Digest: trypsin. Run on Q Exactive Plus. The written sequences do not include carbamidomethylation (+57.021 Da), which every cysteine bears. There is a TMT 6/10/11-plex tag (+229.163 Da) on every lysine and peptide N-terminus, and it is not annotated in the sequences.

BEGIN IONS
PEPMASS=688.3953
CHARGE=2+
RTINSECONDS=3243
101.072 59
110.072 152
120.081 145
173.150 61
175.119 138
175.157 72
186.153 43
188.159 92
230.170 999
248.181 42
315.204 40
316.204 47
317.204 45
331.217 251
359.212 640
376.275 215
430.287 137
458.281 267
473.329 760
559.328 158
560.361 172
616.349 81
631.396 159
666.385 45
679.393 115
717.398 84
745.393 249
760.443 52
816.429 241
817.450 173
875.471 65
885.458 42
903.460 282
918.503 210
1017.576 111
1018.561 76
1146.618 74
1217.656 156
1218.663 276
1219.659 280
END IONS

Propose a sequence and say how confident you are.
EVTGEASPK - firm

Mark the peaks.
230.170 intact tag, 316.204 y4^2+, 331.217 a1, 359.212 b1, 376.275 y1, 430.287 a2, 458.281 b2, 473.329 y2, 559.328 b3, 560.361 y3, 616.349 b4, 631.396 y4, 679.393 precursor-H2O^2+, 717.398 a5, 745.393 b5, 760.443 y5, 816.429 b6, 875.471 a7, 885.458 b7-H2O, 903.460 b7, 918.503 y7, 1017.576 y8

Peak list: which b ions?
b1, b2, b3, b4, b5, b6 and b7.